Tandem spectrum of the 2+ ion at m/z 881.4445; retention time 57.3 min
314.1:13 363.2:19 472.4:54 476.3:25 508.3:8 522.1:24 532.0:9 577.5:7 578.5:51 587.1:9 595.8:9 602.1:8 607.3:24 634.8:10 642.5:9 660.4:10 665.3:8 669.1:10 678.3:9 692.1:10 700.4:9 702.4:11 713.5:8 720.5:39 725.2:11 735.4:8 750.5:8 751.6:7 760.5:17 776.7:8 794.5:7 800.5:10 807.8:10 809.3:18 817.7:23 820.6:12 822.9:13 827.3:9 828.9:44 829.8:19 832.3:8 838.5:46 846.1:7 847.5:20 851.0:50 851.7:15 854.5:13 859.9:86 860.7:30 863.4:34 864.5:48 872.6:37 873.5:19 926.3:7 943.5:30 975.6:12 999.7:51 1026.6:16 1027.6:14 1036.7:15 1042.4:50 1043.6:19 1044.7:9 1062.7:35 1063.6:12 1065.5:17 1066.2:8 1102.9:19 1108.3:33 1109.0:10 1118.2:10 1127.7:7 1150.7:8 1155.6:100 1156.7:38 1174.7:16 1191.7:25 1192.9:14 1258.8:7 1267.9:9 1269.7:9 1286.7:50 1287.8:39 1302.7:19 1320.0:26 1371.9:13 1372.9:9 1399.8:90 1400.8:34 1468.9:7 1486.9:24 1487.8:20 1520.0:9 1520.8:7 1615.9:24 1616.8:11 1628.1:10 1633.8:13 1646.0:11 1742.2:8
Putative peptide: [+57.0215]-ANAEQESRVLMLSEK
Assignment confidence: 85%
Next best: something else 15%
Mass error: +1.0 ppm | Backbone bonds with an ion: 14 of 14 | From protein: Iron-sulfur cluster assembly protein SufD (sufD, O32165) | Stretches of unproven order: none
Matched peaks: [(314.1, "b3"), (363.2, "y3"), (472.4, "b8^2"), (476.3, "y4"), (532.0, "y9^2"), (578.5, "b10^2"), (607.3, "y5"), (660.4, "y11^2"), (700.4, "b6"), (720.5, "y6"), (725.2, "y12^2"), (760.5, "y13^2"), (817.7, "y14^2"), (872.6, "p-H2O^2"), (926.3, "b8-NH3"), (943.5, "b8"), (975.6, "y8"), (1062.7, "y9"), (1063.6, "y9+i"), (1127.7, "a10"), (1155.6, "b10"), (1156.7, "b10+i"), (1174.7, "y10-NH3"), (1191.7, "y10"), (1258.8, "a11"), (1269.7, "b11-NH3"), (1286.7, "b11"), (1287.8, "b11+i"), (1302.7, "y11-NH3"), (1399.8, "b12"), (1400.8, "b12+i"), (1468.9, "b13-H2O"), (1486.9, "b13"), (1487.8, "b13+i"), (1520.0, "y13"), (1520.8, "y13+i"), (1615.9, "b14"), (1616.8, "b14+i"), (1633.8, "y14")]

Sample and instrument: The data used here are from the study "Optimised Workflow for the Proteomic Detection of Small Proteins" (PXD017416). The analysed material came from Bacillus subtilis subsp. subtilis str. 168. Experimental condition: strain: 168 trp+; material: cells; extract: Lys-C digest; method: LTQ Orbitrap Elite, CID. Fragmentation | CID. The fragment scans are low resolution (about ±0.5 m/z).